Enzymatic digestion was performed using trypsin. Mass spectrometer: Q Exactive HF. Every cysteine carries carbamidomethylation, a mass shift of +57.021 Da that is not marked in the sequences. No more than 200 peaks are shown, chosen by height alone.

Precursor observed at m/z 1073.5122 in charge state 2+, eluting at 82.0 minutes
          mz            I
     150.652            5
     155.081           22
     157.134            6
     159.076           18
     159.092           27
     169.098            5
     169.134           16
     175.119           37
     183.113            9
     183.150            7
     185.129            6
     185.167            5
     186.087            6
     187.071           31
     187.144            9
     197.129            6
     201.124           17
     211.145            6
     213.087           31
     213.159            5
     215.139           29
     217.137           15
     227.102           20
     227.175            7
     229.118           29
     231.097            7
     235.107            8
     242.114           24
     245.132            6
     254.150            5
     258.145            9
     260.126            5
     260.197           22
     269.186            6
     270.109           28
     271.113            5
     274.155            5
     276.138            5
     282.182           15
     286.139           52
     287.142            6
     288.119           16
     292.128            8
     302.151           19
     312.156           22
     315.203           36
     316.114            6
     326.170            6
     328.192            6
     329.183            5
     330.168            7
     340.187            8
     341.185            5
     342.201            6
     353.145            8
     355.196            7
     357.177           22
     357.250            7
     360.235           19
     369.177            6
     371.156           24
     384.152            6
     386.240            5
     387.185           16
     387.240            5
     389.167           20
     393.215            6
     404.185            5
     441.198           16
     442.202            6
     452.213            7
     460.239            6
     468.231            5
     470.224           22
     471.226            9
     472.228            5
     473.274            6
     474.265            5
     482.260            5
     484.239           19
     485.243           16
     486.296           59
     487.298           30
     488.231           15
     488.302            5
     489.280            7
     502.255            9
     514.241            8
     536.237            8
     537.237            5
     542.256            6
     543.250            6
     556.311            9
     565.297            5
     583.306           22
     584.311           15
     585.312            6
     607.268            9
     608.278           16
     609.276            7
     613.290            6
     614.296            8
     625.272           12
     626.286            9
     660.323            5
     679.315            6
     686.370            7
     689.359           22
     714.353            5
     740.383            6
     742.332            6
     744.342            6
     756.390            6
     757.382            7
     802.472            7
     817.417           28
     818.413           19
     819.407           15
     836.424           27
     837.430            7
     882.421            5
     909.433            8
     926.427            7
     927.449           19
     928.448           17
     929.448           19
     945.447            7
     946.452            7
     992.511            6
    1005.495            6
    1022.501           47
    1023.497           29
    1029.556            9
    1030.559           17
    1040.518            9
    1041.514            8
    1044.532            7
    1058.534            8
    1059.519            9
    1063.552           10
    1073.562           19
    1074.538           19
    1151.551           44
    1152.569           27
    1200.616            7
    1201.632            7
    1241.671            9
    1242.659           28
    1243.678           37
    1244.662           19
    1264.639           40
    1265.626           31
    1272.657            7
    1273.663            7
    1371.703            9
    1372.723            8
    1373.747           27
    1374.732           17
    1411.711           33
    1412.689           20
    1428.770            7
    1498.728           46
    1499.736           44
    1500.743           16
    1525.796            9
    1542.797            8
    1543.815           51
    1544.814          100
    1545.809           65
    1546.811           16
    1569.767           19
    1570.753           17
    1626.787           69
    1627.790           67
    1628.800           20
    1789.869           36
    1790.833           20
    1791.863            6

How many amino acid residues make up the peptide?
19 residues in total.

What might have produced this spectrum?
GEVAYGASFIEWFAEEGKR
Probability correct: 0.99

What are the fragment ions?
1626.787 [y14+], 1627.790 [y14+ isotope], 286.139 [b3+], 1022.501 [y8+], 1498.728 [y12+], 1499.736 [y12+ isotope], 1151.551 [y9+], 1264.639 [y10+], 175.119 [y1+], 1789.869 [y15+], 1411.711 [y11+], 187.071 [b2+], 1023.497 [y8+ isotope], 159.092 [immonium W], 836.424 [y7+], 689.359 [y6+], 357.177 [b4+], 1628.800 [y14+ 2nd isotope], 1569.767 [y13+], 360.235 [y3+], 159.076 [a2+], 1500.743 [y12+ 2nd isotope], 258.145 [a3+], 292.128 [internal AYG], 489.280 [y4+], 837.430 [y7+ isotope], 1005.495 [y8-NH3+], 287.142 [b3+ isotope], 316.114 [internal EEG], 329.183 [a4+]

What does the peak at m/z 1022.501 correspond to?
The peak at m/z 1022.501 comes from y8+, that is, the last 8 residues (WFAEEGKR), charge 1+.